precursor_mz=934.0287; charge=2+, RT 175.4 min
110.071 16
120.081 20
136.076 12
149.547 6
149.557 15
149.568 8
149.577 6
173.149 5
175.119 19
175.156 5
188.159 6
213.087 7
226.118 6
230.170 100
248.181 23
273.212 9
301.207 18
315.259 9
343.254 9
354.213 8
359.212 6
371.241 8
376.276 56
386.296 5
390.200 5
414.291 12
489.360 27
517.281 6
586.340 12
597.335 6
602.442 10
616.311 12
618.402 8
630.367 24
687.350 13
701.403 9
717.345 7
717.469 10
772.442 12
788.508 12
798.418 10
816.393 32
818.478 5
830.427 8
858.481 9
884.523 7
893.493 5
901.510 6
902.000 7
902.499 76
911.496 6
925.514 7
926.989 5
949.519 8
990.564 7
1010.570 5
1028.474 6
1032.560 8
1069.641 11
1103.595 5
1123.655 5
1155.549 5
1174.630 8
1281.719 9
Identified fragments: 120.08 (F immonium), 175.12 (y1), 230.17 (tag ion), 354.21 (y3-NH3), 371.24 (y3), 586.34 (b2), 597.34 (y5), 798.42 (b4), 893.49 (b5-H2O), 911.50 (b5), 925.51 (prec-NH3²⁺), 1010.57 (b6), 1069.64 (y9), 1123.66 (b7), 1281.72 (y11)
Top hit: [+229.1629]-QK[+100.0160]PDIVLFPEPVR (very likely, 90%)
PTMs: a TMT 6/10/11-plex tag on the N-terminus and succinylation on K2
Elemental formula: C84[13C]4H140N19[15N]O24
Mass error: -1.4 ppm
Matched intensity: 28%
Bond coverage: 8 of 12
Precursor neutral mass: 1866.043 Da
Order not shown by the fragments: Q1-K2, P3-D4, P9-E10, P11-V12

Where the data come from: Sampled organism(s): Sus scrofa domesticus. Recorded for this sample: strain: Large White; material: myocardial tissue. The protease used was trypsin. Instrument used: Orbitrap Fusion. Fragmentation used: HCD.